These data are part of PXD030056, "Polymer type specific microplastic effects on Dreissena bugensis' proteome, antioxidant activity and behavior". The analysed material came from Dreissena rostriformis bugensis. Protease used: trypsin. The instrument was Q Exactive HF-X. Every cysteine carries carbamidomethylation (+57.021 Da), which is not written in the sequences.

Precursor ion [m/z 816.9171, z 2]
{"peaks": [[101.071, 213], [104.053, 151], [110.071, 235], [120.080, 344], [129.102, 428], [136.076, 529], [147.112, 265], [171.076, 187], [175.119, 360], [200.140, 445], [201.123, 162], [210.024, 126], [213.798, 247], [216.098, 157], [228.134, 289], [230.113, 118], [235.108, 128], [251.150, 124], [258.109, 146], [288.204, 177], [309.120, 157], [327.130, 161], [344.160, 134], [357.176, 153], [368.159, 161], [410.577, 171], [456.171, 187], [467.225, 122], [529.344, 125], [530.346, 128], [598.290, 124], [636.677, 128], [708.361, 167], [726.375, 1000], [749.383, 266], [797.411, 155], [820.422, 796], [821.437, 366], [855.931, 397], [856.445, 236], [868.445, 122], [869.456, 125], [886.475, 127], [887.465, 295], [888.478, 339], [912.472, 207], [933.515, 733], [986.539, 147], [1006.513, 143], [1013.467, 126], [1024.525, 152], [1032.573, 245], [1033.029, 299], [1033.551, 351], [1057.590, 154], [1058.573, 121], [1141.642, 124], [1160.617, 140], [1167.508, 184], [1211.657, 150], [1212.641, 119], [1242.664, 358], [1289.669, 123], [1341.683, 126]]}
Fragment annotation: y1 = 175.119; y2 = 288.204; y6 = 749.383; y7 = 820.422; y8 = 933.515; y9 = 1032.573; y11 = 1289.669; b2 = 216.098; b3 = 344.160; b3-NH3 = 327.130; b4-NH3 = 456.171; a1 = 101.071; int. EQV = 357.176; immonium F = 120.080
Leading candidate: QSQEQVIAGFQELR
Certainty: 99%
Also possible: none close
Modifications: none | Formula: C70H113N21O24 | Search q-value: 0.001 | Neutral mass: 1631.820 Da | Stretches of unproven order: Q1-S2, E4-Q5, G9-E12